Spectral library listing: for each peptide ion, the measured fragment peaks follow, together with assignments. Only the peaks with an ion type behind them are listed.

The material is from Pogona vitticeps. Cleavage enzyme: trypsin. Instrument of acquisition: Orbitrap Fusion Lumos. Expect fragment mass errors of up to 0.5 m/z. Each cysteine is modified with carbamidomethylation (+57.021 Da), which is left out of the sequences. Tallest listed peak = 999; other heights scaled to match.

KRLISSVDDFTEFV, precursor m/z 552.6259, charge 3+
{265.27, 445} [y2]
{450.53, 127} [b8++]
{498.94, 157} [b9-H2O++]
{507.73, 302} [b9++]
{511.49, 152} [b4]
{572.49, 145} [b10-H2O++]
{581.54, 294} [b10++]
{598.38, 110} [b5]
{623.09, 644} [b11-H2O++]
{632.08, 467} [b11++]
{687.61, 580} [b12-H2O++]
{696.63, 999} [b12++]
{784.53, 121} [b7]
{899.57, 168} [b8]
{1014.58, 344} [b9]
{1161.62, 265} [b10]
{1244.66, 166} [b11-H2O]
{1391.68, 182} [b12]
How sure: firm

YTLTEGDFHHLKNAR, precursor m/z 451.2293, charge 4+
{175.29, 51} [y1]
{265.28, 71} [b2]
{369.93, 97} [y6++]
{438.33, 128} [y7++]
{488.43, 100} [y4]
{511.50, 389} [y8++]
{597.90, 414} [y10++]
{601.45, 137} [y5 or b10++]
{662.63, 458} [y11++]
{713.11, 999} [y12++]
{738.50, 211} [y6]
{875.50, 58} [y7]
How sure: firm

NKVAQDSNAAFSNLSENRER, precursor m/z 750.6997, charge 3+
{226.16, 55} [b2-NH3]
{243.19, 67} [b2]
{324.26, 26} [b3-H2O]
{342.28, 95} [b3]
{413.37, 22} [b4]
{712.98, 83} [y19+++]
{745.66, 108} [y13-H2O++]
{754.58, 26} [y13++]
{773.35, 26} [y6-NH3]
{798.18, 173} [y14++]
{855.64, 163} [y15++]
{919.67, 214} [y16++]
{955.18, 999} [y17++]
{1004.73, 714} [y18++]
How sure: firm

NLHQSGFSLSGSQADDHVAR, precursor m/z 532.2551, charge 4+
{173.38, 140} [y3++]
{482.33, 292} [y4]
{493.06, 149} [b9++ or b4]
{500.05, 382} [y9++]
{516.52, 141} [y15+++]
{528.42, 839} [y10++]
{571.90, 999} [y11++]
{620.33, 171} [b6-NH3]
{628.46, 199} [y12++]
{672.01, 163} [y13++]
{712.37, 333} [y6]
{756.44, 149} [b15-H2O++ or a7]
{783.44, 481} [y7]
{853.42, 416} [b8-H2O]
{871.46, 308} [b8]
How sure: firm

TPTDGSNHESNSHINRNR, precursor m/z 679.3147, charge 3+
{171.11, 93} [a2]
{522.17, 73} [y13+++]
{613.74, 426} [y10++]
{645.81, 999} [y17+++]
{739.55, 85} [y12++ or b14++]
{783.09, 153} [y13++]
{811.62, 580} [y14++]
{869.12, 621} [y15++]
{919.63, 943} [y16++]
{968.24, 192} [y17++]
How sure: firm

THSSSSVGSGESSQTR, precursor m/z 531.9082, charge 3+
{175.18, 56} [y1]
{239.15, 136} [b2]
{276.26, 95} [y2]
{372.31, 52} [b8++]
{404.31, 113} [y3]
{426.36, 75} [y8++]
{435.33, 121} [b10-H2O++]
{445.87, 245} [y9-H2O++]
{454.71, 54} [y9++]
{491.28, 379} [y4]
{492.43, 51} [y4 isotope]
{500.28, 85} [b5]
{560.33, 59} [y5-H2O]
{569.26, 361} [b6-H2O]
{578.27, 999} [y5]
{587.28, 410} [b6]
{668.33, 314} [b7-H2O]
{686.35, 231} [b7]
{707.33, 440} [y6]
{725.32, 98} [b8-H2O]
{743.37, 325} [b8]
{746.42, 64} [y7-H2O]
{764.38, 629} [y7]
{812.37, 87} [b9-H2O]
{830.49, 89} [b9]
{851.42, 239} [y8]
{887.47, 142} [b10]
{890.44, 260} [y9-H2O]
{908.40, 509} [y9]
{1016.50, 57} [b11]
How sure: firm